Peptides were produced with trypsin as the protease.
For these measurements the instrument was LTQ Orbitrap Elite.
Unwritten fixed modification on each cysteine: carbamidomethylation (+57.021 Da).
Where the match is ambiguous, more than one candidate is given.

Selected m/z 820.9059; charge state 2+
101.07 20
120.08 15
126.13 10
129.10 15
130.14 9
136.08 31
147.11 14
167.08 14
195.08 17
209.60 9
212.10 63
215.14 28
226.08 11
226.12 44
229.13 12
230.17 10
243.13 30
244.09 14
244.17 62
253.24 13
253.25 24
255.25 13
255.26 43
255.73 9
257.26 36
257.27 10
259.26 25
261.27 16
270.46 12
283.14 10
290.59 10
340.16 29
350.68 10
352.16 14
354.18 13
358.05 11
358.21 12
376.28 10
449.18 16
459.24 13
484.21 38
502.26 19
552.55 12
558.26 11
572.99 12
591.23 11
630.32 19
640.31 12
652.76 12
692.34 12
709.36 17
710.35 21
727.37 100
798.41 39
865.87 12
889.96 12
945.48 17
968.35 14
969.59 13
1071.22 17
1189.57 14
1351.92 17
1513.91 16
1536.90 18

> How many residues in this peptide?
Number of residues: 15.

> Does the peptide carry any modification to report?
Nope.

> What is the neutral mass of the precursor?
Using (m/z − 1.00728) × 2, the mass is 1639.797 Da.

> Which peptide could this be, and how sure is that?
* IENPNQFAPQGSNPK (0.99)

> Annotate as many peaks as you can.
147.11 (y1) | 244.17 (y2) | 358.21 (y3) | 502.26 (y5) | 630.32 (y6) | 727.37 (y7) | 798.41 (y8) | 945.48 (y9) | 243.13 (b2) | 129.10 (y1-H2O) | 709.36 (y7-H2O) | 710.35 (y7-NH3) | 215.14 (a2) | 283.14 (int. PQG) | 340.16 (int. PNQ) | 354.18 (int. APQG) | 484.21 (int. PQGSN) | 558.26 (int. PNQFA) | 101.07 (Q immonium) | 120.08 (F immonium)